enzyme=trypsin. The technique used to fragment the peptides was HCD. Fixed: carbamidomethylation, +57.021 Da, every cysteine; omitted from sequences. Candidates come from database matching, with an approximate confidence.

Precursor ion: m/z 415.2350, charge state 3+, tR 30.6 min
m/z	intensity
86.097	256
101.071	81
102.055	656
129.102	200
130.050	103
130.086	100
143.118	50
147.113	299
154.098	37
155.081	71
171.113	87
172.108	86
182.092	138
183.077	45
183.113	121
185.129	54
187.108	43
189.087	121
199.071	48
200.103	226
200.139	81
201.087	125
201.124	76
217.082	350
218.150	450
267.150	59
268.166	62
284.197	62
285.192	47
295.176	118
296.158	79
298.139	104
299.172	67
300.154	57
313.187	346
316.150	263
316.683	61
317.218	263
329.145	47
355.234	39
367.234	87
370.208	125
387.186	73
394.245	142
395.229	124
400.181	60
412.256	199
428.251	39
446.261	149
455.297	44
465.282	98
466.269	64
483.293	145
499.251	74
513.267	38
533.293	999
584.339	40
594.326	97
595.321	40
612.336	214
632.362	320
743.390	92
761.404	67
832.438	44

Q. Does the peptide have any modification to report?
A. No reportable modification.

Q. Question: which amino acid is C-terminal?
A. Lysine (K)

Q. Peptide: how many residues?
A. 12 residues in total.

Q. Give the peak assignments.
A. y1 147.113; y2 218.150; y3 317.218; y4 446.261; y5 533.293; y5++ 267.150; y6 632.362; y6++ 316.683; y7 761.404; y8 832.438; b2 200.103; b3 313.187; b4 412.256; b5 483.293; b6 612.336; y1-H2O 129.102; y1-NH3 130.086; y2-H2O 200.139; y2-NH3 201.124; y4-H2O 428.251; y7-H2O 743.390; b2-H2O 182.092; b2-NH3 183.077; b3-H2O 295.176; b3-NH3 296.158; b4-H2O 394.245; b4-NH3 395.229; b5-H2O 465.282; b5-NH3 466.269; b6-H2O 594.326; a1 101.071; a2 172.108; a3 285.192; a5 455.297; a6 584.339; VA-CO internal 143.118; VA internal 171.113; AI internal 185.129; VS internal 187.108; SE-CO internal 189.087; SE-H2O internal 199.071; AE internal 201.087; SE internal 217.082; AIV internal 284.197; EVS-H2O internal 298.139; VAE internal 300.154; EVS internal 316.150; AIVA internal 355.234; AEVS internal 387.186; L/I immonium 86.097; E immonium 102.055

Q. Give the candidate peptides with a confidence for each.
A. QAIVAEVSEVAK
Match confidence: high, 99%

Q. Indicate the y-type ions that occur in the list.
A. y1, y2, y3, y4, y5, y6, y7 and y8.

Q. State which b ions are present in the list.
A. b2, b3, b4, b5 and b6.